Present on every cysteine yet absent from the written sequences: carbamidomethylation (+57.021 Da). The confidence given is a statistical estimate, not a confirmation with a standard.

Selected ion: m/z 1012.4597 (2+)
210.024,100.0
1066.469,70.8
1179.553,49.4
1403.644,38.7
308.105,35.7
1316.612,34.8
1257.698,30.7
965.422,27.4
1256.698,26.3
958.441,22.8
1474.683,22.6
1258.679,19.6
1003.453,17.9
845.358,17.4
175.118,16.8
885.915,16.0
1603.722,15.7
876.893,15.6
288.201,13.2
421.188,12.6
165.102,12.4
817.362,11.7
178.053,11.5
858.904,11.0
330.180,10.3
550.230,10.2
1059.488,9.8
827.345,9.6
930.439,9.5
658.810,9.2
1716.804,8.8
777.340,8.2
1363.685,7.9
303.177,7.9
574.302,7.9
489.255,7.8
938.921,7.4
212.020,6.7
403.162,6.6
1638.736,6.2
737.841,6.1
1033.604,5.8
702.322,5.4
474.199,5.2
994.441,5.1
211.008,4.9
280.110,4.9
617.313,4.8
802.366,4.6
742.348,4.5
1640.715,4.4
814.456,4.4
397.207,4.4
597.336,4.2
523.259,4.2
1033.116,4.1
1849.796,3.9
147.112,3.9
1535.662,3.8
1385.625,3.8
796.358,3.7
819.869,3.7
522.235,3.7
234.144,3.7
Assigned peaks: 175.118 [y1] | 303.177 [y2] | 489.255 [y3] | 617.313 [y4] | 777.340 [y5] | 965.422 [y7] | 1066.469 [y8] | 1179.553 [y9] | 1316.612 [y10] | 658.810 [y10^2+] | 1403.644 [y11] | 702.322 [y11^2+] | 1474.683 [y12] | 737.841 [y12^2+] | 1603.722 [y13] | 802.366 [y13^2+] | 1716.804 [y14] | 858.904 [y14^2+] | 938.921 [y15^2+] | 308.105 [b2] | 421.188 [b3] | 550.230 [b4] | 845.358 [b7] | 958.441 [b8] | 1059.488 [b9] | 1535.662 [b13] | 1849.796 [b15] | 1385.625 [y11-H2O] | 827.345 [b7-H2O] | 280.110 [a2] | 522.235 [a4] | 817.362 [a7] | 930.439 [a8] | 1003.453 [prec-H2O^2+] | 403.162 [CLE internal] | 474.199 [CLEA internal]
Peptide call: FCLEASHLTSTCQWQR (99%)
Mods: only the fixed ones | Theoretical neutral mass: 2022.9040 Da | Error: +0.4 ppm | Bond coverage: 14 of 15 | Protein match: A-kinase anchor protein 17B (Akap17b, A2A3V1) | Residues: 579-594 | Taxon: Mus musculus | Observed mass: 2022.905 Da | Residues whose order the peaks leave open: S10-T11

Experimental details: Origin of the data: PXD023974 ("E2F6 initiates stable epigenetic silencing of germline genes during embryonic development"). Sample from Mus musculus. Sample conditions: strain: E14TG2a embryonic stem cells; material: nuclear extract; genotype: control (no tagged E2F6); treatment: anti-HA immunoprecipitation. Mass spectrometer used: Q Exactive Plus.